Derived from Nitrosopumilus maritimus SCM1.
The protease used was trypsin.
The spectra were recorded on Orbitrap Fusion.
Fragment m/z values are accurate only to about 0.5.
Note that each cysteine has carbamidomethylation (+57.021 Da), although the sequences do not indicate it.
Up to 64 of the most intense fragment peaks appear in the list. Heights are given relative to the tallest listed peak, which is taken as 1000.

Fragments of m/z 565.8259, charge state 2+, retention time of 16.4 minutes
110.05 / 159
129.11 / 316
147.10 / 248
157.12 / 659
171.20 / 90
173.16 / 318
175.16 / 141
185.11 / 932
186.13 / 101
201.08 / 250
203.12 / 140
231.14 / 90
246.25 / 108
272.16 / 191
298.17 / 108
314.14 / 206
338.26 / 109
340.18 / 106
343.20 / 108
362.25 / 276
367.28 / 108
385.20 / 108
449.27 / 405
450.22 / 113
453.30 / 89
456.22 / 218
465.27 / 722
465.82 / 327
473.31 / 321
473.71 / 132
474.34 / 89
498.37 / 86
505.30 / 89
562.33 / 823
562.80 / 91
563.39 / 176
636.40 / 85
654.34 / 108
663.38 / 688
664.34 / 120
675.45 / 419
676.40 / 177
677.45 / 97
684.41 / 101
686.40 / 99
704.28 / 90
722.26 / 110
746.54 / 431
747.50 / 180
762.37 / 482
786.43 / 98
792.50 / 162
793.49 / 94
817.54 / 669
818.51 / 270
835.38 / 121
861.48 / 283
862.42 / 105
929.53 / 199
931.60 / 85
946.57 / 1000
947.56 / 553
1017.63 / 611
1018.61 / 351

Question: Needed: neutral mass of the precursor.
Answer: 1129.637 Da, i.e. (m/z − 1.00728) × 2.

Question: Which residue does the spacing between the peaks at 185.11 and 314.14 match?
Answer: The gap comes to 129.03. The residue that fits is glutamate (E), residue mass 129.04.

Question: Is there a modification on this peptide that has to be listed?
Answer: No, there is none to report.

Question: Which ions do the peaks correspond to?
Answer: y1-H2O 129.11, y1 147.10, a2 157.12, b2 185.11, b3 314.14, y6 2+ 338.26, y3 362.25, b4-H2O 367.28, b4 385.20, y4 449.27, y4 13C 450.22, b5 456.22, y5 562.33, y6 675.45, y6 13C 676.40, y7 746.54, y7 13C 747.50, y8 817.54, y8 13C 818.51, y9-NH3 929.53, y9 946.57, y9 13C 947.56, y10 1017.63, y10 13C 1018.61

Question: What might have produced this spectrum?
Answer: {"IAEAALLSSQK": "near certain"}